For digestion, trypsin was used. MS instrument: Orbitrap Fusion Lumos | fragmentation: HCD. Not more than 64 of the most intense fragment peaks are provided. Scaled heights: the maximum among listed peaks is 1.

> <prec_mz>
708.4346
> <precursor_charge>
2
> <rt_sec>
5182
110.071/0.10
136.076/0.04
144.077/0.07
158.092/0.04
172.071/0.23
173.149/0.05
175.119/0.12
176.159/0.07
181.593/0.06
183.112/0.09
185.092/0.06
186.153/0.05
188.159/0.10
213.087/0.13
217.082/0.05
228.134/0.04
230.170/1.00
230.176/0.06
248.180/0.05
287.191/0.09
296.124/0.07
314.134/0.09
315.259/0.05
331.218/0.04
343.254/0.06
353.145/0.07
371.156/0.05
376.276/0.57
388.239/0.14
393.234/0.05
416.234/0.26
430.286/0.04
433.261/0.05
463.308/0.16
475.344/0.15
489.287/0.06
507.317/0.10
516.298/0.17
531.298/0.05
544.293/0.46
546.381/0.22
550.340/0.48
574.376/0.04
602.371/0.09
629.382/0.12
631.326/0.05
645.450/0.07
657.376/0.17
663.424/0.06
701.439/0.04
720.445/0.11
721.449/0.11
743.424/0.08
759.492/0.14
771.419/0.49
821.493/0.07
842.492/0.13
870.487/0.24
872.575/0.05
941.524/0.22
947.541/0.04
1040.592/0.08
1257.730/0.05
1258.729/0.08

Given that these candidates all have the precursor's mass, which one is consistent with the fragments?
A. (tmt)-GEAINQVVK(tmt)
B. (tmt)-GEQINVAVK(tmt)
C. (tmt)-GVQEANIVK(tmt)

Answer: B

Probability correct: 0.99
Interpreted peaks: y1 at 376.276 | y2 at 475.344 | y3 at 546.381 | y4 at 645.450 | y5 at 759.492 | y6 at 872.575 | b1 at 287.191 | b2 at 416.234 | b3 at 544.293 | b4 at 657.376 | b5 at 771.419 | b6 at 870.487 | b7 at 941.524 | b8 at 1040.592 | a2 at 388.239 | a3 at 516.298 | a4 at 629.382 | a5 at 743.424 | a6 at 842.492 | int(IN) at 228.134 | whole tag at 230.170